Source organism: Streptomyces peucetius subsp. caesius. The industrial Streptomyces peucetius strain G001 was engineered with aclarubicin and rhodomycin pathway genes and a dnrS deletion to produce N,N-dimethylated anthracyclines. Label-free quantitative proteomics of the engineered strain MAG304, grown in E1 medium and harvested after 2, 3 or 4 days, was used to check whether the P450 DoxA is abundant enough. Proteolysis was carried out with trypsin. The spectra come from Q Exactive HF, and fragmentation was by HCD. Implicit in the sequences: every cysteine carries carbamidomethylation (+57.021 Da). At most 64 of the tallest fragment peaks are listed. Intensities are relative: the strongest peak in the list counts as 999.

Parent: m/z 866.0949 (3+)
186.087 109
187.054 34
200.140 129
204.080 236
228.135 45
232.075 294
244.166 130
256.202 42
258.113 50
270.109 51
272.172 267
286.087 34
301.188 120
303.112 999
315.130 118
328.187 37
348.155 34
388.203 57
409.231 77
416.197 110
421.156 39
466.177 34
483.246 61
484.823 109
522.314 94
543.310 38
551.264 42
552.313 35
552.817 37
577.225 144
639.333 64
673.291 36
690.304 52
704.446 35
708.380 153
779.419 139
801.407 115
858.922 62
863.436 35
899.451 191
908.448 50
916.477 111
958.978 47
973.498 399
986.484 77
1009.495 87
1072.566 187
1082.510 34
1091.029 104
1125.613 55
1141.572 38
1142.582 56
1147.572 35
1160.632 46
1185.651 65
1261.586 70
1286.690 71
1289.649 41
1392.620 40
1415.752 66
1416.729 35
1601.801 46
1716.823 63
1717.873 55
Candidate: CAALYTTVDGEETLVGHAGELHPR
Posterior probability: 90%
Also possible: none
PTMs: only the fixed ones; Calculated monoisotopic mass: 2595.2388 Da; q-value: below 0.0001; Precursor neutral mass: 2595.263 Da; Order taken from the database: C1-A2, G10-E11, G19-E20, P23-R24
Peak labels: [(204.080, "a2"), (232.075, "b2"), (272.172, "y2"), (303.112, "b3"), (388.203, "a4"), (409.231, "y3"), (416.197, "b4"), (522.314, "y4"), (708.380, "y6"), (779.419, "y7"), (801.407, "y15++"), (858.922, "y16++"), (899.451, "y8-NH3"), (908.448, "y17++"), (916.477, "y8"), (958.978, "y18++"), (973.498, "y9"), (1009.495, "y19++"), (1072.566, "y10"), (1082.510, "y20-NH3++"), (1091.029, "y20++"), (1147.572, "y21++"), (1185.651, "y11"), (1286.690, "y12"), (1415.752, "y13"), (1601.801, "y15"), (1716.823, "y16")]